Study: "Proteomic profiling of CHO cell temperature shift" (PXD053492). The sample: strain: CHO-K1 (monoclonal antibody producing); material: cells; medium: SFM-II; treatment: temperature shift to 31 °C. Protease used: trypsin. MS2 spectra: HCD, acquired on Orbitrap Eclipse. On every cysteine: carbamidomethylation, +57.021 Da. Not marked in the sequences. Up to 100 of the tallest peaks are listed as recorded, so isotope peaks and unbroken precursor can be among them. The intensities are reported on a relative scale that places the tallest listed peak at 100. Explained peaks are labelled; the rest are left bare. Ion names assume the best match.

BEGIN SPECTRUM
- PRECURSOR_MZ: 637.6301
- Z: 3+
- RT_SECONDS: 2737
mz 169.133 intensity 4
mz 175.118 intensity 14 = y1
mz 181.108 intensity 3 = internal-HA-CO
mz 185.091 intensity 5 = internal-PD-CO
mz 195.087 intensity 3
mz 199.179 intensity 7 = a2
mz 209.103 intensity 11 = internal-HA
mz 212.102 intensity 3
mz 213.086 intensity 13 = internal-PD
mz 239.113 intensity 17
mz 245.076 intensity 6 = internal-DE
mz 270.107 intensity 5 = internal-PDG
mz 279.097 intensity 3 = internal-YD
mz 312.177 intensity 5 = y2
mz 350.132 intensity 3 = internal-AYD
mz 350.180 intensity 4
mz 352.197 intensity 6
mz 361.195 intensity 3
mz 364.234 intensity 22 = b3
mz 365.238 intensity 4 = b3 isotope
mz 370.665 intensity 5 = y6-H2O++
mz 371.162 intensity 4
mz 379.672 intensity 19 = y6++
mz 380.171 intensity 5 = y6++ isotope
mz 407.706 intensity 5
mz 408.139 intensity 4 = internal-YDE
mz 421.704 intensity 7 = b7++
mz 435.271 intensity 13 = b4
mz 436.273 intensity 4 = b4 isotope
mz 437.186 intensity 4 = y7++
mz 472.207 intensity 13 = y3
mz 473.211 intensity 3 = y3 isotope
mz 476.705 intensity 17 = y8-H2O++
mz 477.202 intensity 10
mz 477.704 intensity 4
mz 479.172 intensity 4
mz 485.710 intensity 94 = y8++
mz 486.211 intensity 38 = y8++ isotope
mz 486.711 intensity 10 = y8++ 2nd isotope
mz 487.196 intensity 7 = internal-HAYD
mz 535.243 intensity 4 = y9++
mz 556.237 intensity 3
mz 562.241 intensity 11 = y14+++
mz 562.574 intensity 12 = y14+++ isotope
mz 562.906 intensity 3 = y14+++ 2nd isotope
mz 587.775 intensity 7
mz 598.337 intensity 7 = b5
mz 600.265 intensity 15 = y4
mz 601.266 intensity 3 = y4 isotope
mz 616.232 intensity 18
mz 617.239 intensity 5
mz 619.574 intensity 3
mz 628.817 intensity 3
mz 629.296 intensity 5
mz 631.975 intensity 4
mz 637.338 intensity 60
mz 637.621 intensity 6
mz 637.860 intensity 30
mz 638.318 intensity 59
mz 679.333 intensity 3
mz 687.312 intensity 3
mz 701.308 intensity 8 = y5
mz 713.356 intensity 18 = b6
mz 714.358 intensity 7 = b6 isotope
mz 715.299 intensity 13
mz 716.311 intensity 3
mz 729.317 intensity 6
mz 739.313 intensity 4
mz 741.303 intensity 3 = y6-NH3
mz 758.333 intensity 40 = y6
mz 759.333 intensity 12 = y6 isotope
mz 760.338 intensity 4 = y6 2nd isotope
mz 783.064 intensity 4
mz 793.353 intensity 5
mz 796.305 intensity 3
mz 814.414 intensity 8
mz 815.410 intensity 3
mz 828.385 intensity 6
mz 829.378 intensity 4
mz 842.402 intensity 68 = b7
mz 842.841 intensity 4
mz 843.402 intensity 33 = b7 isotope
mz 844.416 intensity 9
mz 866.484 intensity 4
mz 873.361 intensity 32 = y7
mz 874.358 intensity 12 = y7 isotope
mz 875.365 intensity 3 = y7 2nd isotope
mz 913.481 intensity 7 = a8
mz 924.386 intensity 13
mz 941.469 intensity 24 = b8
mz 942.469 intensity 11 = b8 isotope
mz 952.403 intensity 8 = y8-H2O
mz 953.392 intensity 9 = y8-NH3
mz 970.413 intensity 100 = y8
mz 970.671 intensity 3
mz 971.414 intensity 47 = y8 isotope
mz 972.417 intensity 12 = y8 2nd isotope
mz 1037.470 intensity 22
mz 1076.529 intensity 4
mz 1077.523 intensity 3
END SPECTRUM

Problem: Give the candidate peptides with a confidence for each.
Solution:
1) LLHAYDEVPDGTQCHR	99%